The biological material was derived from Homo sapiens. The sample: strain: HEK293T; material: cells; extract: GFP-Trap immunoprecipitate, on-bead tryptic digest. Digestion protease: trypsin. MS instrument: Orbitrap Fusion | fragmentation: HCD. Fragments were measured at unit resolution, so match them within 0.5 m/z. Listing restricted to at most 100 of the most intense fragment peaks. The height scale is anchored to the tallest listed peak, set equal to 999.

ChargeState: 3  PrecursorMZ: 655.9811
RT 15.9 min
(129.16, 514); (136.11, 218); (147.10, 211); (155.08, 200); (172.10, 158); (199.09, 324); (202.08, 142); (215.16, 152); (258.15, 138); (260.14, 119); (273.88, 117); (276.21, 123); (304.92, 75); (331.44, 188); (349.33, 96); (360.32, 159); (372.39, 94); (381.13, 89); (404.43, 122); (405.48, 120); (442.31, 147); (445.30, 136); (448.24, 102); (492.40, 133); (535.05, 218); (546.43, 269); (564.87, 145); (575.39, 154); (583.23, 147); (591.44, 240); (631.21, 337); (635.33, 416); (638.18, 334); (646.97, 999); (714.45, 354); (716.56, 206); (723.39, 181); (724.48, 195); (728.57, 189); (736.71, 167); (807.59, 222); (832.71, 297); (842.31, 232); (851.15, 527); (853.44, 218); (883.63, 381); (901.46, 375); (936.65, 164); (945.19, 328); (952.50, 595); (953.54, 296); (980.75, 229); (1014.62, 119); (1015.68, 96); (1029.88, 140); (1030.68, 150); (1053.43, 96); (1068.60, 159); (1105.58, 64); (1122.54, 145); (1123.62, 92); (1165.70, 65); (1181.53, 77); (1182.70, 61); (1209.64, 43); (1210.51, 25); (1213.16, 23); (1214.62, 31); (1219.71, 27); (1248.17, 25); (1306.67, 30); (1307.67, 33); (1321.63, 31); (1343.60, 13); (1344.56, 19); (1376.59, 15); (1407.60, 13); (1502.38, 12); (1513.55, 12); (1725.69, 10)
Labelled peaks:
147.10	y1
260.14	y2
445.30	y4
304.92	y5++
723.39	y6
952.50	y8
1122.54	y10
1209.64	y11
1306.67	y12
832.71	y15++
202.08	b2
546.43	b5
273.88	b5++
901.46	b9
1014.62	b10
564.87	b11++
129.16	y1-H2O
591.44	y5-NH3
1105.58	y10-NH3
442.31	b9-H2O++
136.11	Imm-Y
953.54	y8 M+1
1015.68	b10 M+1
1123.62	y10 M+1
1210.51	y11 M+1
Candidate peptides:
* NSTSRNPSGINDDYGQLK | almost certain
PTMs: none | Formula: C80H128N26O32 | Mass error: +1.4 ppm | Share of listed intensity explained: 34% | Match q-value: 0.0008 | Protein: Nibrin (NBN, O60934) | Organism: Homo sapiens | Measured neutral mass: 1964.921 Da